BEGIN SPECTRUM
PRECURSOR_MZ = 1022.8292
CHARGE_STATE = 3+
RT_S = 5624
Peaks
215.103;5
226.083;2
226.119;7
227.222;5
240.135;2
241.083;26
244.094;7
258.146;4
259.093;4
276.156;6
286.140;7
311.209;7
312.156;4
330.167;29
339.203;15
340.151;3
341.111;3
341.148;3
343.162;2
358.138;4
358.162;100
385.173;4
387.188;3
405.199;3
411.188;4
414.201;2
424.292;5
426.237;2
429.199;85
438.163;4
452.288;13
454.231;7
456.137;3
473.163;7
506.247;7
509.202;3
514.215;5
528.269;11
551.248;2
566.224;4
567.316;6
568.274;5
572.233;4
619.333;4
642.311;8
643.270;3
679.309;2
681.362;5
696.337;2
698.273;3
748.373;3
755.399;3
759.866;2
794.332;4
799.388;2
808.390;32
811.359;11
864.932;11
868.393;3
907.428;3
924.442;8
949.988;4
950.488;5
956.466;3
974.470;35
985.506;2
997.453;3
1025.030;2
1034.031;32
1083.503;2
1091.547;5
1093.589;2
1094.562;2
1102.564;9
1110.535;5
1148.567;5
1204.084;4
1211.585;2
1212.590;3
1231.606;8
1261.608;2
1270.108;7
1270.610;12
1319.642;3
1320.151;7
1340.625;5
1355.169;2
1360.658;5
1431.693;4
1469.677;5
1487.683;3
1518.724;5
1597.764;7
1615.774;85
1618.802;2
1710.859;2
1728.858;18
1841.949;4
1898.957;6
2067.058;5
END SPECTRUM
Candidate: (+42.01)-TDVAVDQNDPAGLLPSAEEKPEELTEEK, 99%
PTMs: acetylation on the N-terminus
Chemical formula: C130H208N32O53
Calculated mass: 3065.4564 Da
Precursor mass error: +3.0 ppm
Cleavages seen: 24 of 27
From protein: tRNA (uracil(54)-C(5))-methyltransferase (trmt2a, Q7ZVY1)
Organism: Danio rerio
Peak annotations: 215.103 (internal DV) | 226.119 (internal PAG) | 241.083 (b2-18) | 244.094 (internal DQ) | 258.146 (y2-18) | 259.093 (b2) | 276.156 (y2) | 286.140 (internal DVA) | 330.167 (a3) | 339.203 (internal PAGL) | 340.151 (b3-18) | 341.148 (internal DPAG) | 343.162 (internal VDQ) | 358.138 (internal DQN) | 358.162 (b3) | 385.173 (internal PSAE) | 387.188 (y3-18) | 405.199 (y3) | 411.188 (b4-18) | 414.201 (internal AVDQ) | 429.199 (b4) | 452.288 (internal PAGLL) | 473.163 (internal DQND) | 506.247 (y4) | 514.215 (internal PSAEE) | 528.269 (b5) | 619.333 (y5) | 642.311 (internal PSAEEK) | 748.373 (y6) | 759.866 (y13^2+) | 799.388 (y14-18^2+) | 808.390 (y14^2+) | 864.932 (y15^2+) | 949.988 (y17^2+) | 950.488 (y17^2+ 13C) | 956.466 (y8-18) | 974.470 (y8) | 985.506 (y18^2+) | 1025.030 (y19-18^2+) | 1034.031 (y19^2+) | 1091.547 (y20^2+) | 1102.564 (y9) | 1148.567 (y21^2+) | 1204.084 (y22-17^2+) | 1212.590 (y22^2+) | 1231.606 (y10) | 1261.608 (y23-17^2+) | 1270.108 (y23^2+) | 1270.610 (y23^2+ 13C) | 1319.642 (y24^2+) | 1320.151 (y24^2+ 13C) | 1355.169 (y25^2+) | 1360.658 (y11) | 1431.693 (y12) | 1518.724 (y13) | 1597.764 (y14-18) | 1615.774 (y14) | 1710.859 (y15-18) | 1728.858 (y15) | 1841.949 (y16) | 1898.957 (y17) | 2067.058 (y19)

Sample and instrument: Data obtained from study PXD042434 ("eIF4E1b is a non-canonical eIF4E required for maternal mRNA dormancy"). The biological source of the sample is Danio rerio. Digestion: trypsin. Fragmentation mode: HCD.